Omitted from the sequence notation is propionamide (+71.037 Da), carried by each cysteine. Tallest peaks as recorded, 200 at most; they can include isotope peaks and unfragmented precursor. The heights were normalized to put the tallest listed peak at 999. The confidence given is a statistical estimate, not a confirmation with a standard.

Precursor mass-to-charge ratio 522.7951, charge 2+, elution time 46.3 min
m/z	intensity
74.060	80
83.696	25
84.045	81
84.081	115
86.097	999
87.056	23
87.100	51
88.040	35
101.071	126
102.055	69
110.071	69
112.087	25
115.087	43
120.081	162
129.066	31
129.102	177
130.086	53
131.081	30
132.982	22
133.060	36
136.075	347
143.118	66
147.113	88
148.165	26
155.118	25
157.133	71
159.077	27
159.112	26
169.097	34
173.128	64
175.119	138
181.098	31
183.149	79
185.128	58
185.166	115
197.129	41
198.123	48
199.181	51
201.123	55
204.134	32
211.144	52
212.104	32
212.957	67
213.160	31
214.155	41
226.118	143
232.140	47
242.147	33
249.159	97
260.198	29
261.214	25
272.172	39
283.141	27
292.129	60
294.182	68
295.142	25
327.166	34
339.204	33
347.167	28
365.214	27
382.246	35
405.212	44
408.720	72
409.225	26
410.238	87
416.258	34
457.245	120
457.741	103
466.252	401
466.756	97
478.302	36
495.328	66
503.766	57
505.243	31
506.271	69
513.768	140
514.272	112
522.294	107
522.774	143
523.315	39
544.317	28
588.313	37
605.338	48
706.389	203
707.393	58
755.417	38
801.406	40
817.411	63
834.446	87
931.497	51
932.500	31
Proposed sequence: IPQLSPSFR
P(correct): 95%
Calculated monoisotopic mass: 1043.5764 Da
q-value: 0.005
From protein: Coiled-coil alpha-helical rod protein 1 (CCHCR1, A0AAA9TG18)
Residues: 83-91
Taxon: Bos taurus
Measured neutral mass: 1043.576 Da
Order taken from the database: L4-S5, P6-F8
Annotated peaks: Q-NH3 immonium at 84.045; L/I immonium at 86.097; L/I immonium+i at 87.100; Q immonium at 101.071; R-NH3 immonium at 112.087; F immonium at 120.081; int LS-CO at 173.128; y1 at 175.119; a2 at 183.149; int PQ-CO at 198.123; int LS at 201.123; b2 at 211.144; int QL-CO at 214.155; int PQ at 226.118; int QL at 242.147; b3 at 339.204; y7-H2O^2 at 408.720; y7-H2O^2+i at 409.225; y8-H2O^2 at 457.245; y8-NH3^2 at 457.741; y8^2 at 466.252; y8^2+i at 466.756; y4 at 506.271; y6 at 706.389; y6+i at 707.393; y7 at 834.446; y8 at 931.497; y8+i at 932.500

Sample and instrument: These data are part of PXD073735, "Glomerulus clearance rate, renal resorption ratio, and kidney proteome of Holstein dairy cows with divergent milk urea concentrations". The sample derives from Bos taurus. The digestion used trypsin. The instrument used was Q Exactive HF.